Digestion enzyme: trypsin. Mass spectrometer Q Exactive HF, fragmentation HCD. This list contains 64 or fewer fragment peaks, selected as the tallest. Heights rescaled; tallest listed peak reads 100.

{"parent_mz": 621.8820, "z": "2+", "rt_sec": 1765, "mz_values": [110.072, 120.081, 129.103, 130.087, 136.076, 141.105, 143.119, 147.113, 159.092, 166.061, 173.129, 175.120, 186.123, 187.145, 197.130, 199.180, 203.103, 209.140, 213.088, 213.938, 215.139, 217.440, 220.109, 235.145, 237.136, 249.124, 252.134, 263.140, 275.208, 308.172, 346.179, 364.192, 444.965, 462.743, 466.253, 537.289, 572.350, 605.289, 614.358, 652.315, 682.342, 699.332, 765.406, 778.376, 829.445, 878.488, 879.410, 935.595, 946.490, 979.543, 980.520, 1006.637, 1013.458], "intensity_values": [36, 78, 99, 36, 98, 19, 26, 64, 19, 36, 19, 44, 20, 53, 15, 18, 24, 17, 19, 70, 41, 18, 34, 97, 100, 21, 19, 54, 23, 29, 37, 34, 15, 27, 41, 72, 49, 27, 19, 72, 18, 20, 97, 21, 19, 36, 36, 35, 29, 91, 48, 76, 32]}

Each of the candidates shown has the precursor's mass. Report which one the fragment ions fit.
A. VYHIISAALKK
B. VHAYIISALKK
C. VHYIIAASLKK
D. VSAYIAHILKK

Which one? B, VHAYIISALKK.

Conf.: 99%
Ions assigned: 110.072 [H immonium]; 129.103 [y1-H2O]; 130.087 [y1-NH3]; 136.076 [Y immonium]; 147.113 [y1]; 209.140 [a2]; 237.136 [b2]; 275.208 [y2]; 308.172 [b3]; 572.350 [y10^2+]; 935.595 [y8]; 1006.637 [y9]